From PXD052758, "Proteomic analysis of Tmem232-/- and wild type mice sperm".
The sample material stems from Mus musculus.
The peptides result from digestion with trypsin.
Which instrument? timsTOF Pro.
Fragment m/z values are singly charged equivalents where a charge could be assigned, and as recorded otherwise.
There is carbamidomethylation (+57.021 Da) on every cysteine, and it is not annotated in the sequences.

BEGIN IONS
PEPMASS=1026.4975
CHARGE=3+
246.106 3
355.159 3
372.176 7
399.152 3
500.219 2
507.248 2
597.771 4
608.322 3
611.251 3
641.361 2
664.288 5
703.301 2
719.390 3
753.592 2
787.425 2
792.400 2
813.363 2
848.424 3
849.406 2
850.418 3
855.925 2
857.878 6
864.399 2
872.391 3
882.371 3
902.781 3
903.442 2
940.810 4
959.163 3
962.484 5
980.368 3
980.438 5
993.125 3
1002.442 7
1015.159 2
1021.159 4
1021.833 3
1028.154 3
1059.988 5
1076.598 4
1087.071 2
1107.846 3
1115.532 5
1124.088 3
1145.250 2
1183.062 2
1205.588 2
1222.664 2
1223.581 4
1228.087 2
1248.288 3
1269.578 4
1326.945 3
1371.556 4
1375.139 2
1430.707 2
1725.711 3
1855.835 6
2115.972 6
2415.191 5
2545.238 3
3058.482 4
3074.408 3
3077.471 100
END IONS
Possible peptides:
  EELYQGDAFHQADTHIFIIMGASGDLAK (60%)
Marked peaks:
  849.406 y9
  962.484 y10
  1222.664 y12
  787.425 y15 2+
  2415.191 y23
  372.176 b3
  1855.835 b16
  2115.972 b18
  703.301 b6-NH3
  1725.711 b15-NH3
  3077.471 precursor